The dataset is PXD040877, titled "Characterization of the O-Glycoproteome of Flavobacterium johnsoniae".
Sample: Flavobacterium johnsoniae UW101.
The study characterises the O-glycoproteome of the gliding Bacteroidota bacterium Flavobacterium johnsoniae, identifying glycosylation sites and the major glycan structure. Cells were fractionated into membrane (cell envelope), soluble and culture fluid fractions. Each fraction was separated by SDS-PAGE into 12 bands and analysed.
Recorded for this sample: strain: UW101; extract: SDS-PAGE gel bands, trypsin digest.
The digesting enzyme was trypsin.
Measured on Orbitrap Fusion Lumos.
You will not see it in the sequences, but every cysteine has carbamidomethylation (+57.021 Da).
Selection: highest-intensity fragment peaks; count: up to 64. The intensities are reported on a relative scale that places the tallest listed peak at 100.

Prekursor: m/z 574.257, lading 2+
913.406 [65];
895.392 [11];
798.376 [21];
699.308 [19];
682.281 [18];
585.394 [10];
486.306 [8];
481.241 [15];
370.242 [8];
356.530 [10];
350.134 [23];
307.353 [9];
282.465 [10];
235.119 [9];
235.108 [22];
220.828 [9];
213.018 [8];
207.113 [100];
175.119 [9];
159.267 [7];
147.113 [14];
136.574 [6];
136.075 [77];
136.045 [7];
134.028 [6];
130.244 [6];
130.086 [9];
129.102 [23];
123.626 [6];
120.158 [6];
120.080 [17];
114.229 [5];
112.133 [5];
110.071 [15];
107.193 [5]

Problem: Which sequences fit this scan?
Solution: AYDVW[+31.9898]GNYK
ID confidence: 90%

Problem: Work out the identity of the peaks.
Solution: 147.113 y1 | 481.241 y4 | 699.308 y5 | 798.376 y6 | 913.406 y7 | 235.108 b2 | 350.134 b3 | 129.102 y1-H2O | 130.086 y1-NH3 | 682.281 y5-NH3 | 895.392 y7-H2O | 207.113 a2 | 136.075 imm(Y)